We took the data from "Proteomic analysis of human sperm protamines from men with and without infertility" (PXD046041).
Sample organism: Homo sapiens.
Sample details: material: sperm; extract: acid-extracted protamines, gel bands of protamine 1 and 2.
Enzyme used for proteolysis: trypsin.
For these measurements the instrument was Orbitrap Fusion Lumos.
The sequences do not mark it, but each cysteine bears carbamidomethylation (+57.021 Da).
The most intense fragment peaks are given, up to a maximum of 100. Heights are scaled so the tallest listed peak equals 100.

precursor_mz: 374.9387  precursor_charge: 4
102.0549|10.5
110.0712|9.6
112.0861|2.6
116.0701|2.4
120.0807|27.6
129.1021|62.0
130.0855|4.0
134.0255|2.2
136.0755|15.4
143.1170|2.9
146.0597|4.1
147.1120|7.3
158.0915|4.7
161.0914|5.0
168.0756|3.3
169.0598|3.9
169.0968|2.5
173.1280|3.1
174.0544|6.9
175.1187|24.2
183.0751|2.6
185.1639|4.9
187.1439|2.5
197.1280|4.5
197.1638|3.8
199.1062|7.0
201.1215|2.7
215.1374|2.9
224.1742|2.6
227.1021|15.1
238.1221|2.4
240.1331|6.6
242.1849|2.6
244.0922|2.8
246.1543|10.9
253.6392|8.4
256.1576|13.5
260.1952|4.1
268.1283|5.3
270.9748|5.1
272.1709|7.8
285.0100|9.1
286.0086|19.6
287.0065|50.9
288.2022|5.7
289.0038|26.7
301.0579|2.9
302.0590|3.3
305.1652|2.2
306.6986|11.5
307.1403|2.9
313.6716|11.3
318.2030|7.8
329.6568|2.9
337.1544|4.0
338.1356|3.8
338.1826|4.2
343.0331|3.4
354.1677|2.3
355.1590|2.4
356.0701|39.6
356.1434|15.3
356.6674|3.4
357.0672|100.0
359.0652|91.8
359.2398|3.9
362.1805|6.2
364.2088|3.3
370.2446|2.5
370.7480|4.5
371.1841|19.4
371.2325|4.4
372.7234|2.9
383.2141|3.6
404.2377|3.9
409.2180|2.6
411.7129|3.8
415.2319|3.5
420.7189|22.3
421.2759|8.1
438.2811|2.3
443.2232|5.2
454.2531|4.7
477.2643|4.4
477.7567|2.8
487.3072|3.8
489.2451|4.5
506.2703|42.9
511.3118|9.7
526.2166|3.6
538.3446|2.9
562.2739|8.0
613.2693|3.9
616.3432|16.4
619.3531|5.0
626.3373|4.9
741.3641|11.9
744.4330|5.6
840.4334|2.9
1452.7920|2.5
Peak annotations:
y1 147.1120
y4 511.3118
y4^2 256.1576
y5 626.3373
y5^2 313.6716
y6 741.3641
y6^2 371.1841
y7 840.4334
y7^2 420.7189
y8^2 477.2643
y1-H2O 129.1021
y1-NH3 130.0855
y6-H2O^2 362.1805
y7-H2O^2 411.7129
b3-H2O 268.1283
b5-H2O 526.2166
a2 161.0914
imm. E 102.0549
imm. H 110.0712
imm. R-NH3 112.0861
Top candidate: TSPEELVN[Deamidated]DHARK
How sure: 0.90
Molecular formula: C62H101N19O24 | Error: -0.7 ppm | Cleavages seen: 6 of 12 | Species: Homo sapiens | Order not shown by the fragments: T1-E5, H10-R12